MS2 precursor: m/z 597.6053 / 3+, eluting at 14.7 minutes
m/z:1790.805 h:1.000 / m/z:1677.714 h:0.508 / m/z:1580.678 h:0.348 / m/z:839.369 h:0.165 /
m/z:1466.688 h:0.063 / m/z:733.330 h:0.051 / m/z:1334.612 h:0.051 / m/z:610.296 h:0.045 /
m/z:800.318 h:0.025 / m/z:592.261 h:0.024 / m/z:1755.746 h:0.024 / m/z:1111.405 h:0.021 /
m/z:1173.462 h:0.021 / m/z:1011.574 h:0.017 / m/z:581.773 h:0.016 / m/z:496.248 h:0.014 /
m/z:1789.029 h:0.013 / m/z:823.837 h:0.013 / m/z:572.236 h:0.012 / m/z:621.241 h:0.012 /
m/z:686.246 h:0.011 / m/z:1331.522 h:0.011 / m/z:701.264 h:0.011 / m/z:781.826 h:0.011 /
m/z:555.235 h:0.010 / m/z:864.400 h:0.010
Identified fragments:
ion	m/z
y12²⁺	610.296
y13 +D	1334.612
y14²⁺ +M	733.330
y15 +D	1580.678
y16²⁺ +P	839.369
b5	572.236
b8 +GGN	800.318
precursor	1790.805
Call: LPDMDGGNKENDSASIK
Confidence: 90%
PTMs: none
Share of listed intensity explained: 68%
Backbone bonds with an ion: 6 of 16
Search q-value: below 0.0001
From protein: Transcriptional activator HAP2 (PDIGIT_LOCUS4652, A0A9W4XH99)
Organism: Periconia digitata
Measured neutral mass: 1789.794 Da
Order not shown by the fragments: G6-N8, K9-K17

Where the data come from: Organism of origin: Periconia digitata. Sample conditions: strain: Y3 (CNCM I-4278); material: mycelium. Protease: trypsin. The experiment used timsTOF Pro as its mass spectrometer.